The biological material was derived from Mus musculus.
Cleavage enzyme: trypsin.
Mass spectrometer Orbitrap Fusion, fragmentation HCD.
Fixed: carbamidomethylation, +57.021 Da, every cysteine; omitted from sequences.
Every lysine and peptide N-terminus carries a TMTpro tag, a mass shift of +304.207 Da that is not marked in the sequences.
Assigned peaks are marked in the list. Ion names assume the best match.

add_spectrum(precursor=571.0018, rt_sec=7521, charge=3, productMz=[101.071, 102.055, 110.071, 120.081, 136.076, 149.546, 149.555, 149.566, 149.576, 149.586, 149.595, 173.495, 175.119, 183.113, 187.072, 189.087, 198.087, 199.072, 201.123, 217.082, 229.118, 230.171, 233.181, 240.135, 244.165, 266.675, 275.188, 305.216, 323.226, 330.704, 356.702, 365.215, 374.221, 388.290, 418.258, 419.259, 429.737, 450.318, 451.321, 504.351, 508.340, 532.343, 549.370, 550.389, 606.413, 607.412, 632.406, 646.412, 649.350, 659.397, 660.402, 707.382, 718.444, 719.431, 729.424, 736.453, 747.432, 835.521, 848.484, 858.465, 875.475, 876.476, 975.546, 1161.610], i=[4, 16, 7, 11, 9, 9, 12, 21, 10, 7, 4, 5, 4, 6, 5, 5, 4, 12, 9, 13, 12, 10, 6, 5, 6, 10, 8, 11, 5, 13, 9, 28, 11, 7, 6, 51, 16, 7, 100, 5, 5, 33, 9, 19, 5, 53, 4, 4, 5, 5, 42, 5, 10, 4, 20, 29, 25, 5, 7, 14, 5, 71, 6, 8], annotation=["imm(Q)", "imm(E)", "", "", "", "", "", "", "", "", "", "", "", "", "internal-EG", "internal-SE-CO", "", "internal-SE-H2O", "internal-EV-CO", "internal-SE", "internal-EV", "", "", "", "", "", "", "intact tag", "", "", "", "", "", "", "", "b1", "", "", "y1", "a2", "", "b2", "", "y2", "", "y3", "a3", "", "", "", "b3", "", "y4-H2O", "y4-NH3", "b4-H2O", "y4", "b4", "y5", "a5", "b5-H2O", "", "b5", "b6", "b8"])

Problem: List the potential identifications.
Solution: NLQSEVEGVK
How sure: 0.99